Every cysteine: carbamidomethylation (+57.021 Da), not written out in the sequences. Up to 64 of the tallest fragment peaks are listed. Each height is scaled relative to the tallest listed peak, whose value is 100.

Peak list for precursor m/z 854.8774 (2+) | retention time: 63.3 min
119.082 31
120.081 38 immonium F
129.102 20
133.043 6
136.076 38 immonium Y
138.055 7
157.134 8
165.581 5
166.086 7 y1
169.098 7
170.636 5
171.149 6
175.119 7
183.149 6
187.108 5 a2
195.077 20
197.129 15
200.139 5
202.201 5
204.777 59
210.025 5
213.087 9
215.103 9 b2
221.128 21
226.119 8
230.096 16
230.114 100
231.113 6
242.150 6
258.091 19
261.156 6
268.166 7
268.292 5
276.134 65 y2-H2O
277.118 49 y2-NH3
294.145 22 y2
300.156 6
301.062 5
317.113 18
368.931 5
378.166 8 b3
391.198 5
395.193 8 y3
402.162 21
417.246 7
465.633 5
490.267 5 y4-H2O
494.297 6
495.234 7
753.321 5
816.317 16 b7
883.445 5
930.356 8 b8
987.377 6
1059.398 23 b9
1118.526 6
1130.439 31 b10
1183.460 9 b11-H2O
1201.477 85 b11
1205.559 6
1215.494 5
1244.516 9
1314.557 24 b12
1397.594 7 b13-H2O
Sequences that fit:
* VDYDGEHNEAAITQF (0.99)
Mods: none
Molecular formula: C74H105N19O28
Precursor mass error: +1.5 ppm
Share of listed intensity explained: 46%
Bond coverage: 10 of 14
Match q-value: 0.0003
Order taken from the database: V1-D2, D4-H7

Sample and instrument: The protein sample was treated with trypsin for digestion. Instrument: Q Exactive.